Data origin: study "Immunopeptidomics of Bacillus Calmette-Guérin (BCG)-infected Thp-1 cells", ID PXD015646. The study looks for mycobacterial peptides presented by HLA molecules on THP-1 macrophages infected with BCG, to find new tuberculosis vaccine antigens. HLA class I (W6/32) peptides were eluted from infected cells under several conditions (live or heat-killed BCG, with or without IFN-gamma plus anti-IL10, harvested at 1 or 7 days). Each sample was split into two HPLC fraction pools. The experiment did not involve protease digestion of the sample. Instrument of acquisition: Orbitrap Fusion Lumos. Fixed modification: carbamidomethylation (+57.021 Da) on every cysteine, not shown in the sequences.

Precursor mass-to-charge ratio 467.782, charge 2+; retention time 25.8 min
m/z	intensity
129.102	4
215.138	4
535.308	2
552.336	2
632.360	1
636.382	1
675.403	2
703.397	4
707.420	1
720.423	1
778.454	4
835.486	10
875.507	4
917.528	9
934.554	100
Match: RAAPRPAPV 0.90
Elemental formula: C41H71N15O10 | Calculated monoisotopic mass: 933.5508 Da | Bonds covered: 5 of 8 | Neutral mass: 933.549 Da | Order taken from the database: P4-R5, P6-A7, P8-V9
Marked peaks: y(2) (215.138), b(5)-NH3 (535.308), b(5) (552.336), b(6)-NH3 (632.360), y(6) (636.382), b(7)-NH3 (703.397), y(7) (707.420), b(7) (720.423), y(8) (778.454), precursor (934.554)